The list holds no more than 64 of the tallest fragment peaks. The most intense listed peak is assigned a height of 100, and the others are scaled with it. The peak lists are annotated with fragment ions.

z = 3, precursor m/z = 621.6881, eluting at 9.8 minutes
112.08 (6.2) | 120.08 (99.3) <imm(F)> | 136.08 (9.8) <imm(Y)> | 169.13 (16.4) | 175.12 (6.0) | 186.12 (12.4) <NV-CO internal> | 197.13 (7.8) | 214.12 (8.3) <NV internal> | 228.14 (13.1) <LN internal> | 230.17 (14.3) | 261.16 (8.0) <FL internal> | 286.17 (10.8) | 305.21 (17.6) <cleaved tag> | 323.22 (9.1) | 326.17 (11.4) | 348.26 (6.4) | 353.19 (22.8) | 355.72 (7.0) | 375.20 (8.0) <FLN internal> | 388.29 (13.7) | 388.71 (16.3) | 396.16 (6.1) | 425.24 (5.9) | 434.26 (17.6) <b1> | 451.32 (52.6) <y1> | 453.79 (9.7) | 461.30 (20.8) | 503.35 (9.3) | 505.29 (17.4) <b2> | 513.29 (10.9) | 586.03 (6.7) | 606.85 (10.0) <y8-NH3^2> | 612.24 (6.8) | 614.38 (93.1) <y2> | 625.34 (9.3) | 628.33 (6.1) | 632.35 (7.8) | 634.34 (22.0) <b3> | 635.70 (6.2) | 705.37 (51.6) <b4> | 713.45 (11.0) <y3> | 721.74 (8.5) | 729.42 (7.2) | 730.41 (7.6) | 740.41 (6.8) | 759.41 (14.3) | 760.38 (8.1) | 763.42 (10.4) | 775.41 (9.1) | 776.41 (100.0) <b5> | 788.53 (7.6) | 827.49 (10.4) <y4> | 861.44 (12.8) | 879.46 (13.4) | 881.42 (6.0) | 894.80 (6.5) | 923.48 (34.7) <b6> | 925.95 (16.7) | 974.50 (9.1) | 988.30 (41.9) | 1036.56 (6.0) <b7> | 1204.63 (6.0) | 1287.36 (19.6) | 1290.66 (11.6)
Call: [TMTpro]-EAEAAFLNVYK[TMTpro] (confident)
Modifications: a TMTpro tag on the N-terminus and a TMTpro tag on K11
Formula: C74[13C]14H137N15[15N]4O24
Monoisotopic mass: 1862.0435 Da
Precursor mass error: -0.5 ppm
Bond coverage: 10 of 10
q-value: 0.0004
Protein: Homeobox protein cut-like 1 (CUX1, P39880)
Residues the ladder does not order: none

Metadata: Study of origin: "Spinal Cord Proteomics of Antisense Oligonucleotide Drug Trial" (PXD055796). Sample organism: Homo sapiens. Sample details: run type: fraction series; material: spinal cord tissue; extract: high-pH reversed-phase peptide fraction; fraction: 86. Protein cleavage by trypsin. Which instrument and fragmentation? Orbitrap Astral and HCD.